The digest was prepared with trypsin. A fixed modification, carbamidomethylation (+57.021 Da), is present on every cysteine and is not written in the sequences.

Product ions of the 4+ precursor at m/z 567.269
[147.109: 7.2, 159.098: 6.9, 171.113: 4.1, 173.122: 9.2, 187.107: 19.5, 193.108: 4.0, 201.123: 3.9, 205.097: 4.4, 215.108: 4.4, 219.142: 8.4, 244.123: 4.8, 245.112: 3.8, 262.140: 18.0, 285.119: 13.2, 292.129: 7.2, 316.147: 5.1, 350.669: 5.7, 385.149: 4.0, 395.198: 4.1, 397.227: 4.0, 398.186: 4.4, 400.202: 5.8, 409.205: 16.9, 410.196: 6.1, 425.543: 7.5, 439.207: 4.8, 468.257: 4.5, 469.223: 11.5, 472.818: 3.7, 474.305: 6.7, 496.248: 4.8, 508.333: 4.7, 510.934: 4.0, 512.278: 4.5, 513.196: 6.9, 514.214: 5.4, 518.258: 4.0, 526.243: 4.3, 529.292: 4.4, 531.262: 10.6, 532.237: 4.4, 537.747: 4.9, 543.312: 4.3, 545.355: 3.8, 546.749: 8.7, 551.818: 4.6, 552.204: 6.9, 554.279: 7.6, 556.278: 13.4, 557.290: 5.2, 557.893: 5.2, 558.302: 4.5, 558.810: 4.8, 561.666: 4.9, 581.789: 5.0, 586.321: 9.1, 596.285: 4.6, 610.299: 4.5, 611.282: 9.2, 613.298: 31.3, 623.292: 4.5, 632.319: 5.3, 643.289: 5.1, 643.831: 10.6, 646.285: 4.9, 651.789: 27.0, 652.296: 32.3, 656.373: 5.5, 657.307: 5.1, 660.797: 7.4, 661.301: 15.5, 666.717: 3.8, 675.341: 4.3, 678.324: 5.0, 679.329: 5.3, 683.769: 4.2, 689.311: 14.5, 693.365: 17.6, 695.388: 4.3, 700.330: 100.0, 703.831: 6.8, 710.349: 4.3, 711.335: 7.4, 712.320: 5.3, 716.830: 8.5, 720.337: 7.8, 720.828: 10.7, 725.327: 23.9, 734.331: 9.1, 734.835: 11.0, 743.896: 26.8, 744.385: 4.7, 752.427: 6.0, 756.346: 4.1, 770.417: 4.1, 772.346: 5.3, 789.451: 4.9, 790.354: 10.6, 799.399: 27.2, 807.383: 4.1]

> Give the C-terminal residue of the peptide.
It is lysine (K).

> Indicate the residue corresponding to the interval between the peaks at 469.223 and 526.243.
The match is glycine (G): gap 57.020, residue mass 57.021.

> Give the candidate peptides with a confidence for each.
#1 HM(ox)LAGYTKEDGTFVSGFFDK | 99%

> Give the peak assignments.
700.330 y6+ | 652.296 b12-H2O++ 13C | 613.298 y5+ | 799.399 y7+ | 651.789 b12-H2O++ | 725.327 b13-H2O++ | 187.107 int VS | 262.140 y2+ | 409.205 y3+ | 689.311 b6+ | 556.278 y4+ | 469.223 b4+ | 734.835 b13++ 13C | 790.354 b7+ | 734.331 b13++ | 660.797 b12++ | 292.129 int AGY | 400.202 y7++ | 350.669 y6++ | 772.346 b7-H2O+ | 398.186 b3+ | 205.097 int GF | 526.243 b5+ | 245.112 y2-NH3+